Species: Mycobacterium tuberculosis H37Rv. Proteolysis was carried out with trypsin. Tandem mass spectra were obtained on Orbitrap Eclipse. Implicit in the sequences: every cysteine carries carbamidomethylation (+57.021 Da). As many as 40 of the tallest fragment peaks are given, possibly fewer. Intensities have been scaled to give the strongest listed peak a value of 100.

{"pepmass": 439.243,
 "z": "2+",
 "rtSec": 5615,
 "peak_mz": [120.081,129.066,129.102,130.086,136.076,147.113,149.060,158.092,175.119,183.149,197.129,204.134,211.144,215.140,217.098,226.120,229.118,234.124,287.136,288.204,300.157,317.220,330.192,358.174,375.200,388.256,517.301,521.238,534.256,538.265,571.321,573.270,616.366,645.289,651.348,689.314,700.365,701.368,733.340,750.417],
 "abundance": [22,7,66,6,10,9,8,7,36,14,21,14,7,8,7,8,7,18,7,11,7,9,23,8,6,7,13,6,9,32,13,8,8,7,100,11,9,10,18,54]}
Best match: NFVEALGK - 99%
Mods: none | Theoretical neutral mass: 876.4705 Da | Intensity explained: 26% | Protein match: Carbamoyl phosphate synthase large chain (carB, P9WPK3) | Position in protein: 394-401 | Protein's organism: Mycobacterium tuberculosis | Precursor neutral mass: 876.471 Da | Order not fixed by the main ion series: N1-F2
Fragment annotation: 147.11 y1, 204.13 y2, 317.22 y3, 388.26 y4, 517.30 y5, 616.37 y6, 129.10 y1-H2O, 130.09 y1-NH3, 234.12 a2, 120.08 F immonium
Further peaks fit a co-eluting peptide: KVIYAER [z=2] - 175.12 y1, 375.20 y3, 538.27 y4, 651.35 y5, 750.42 y6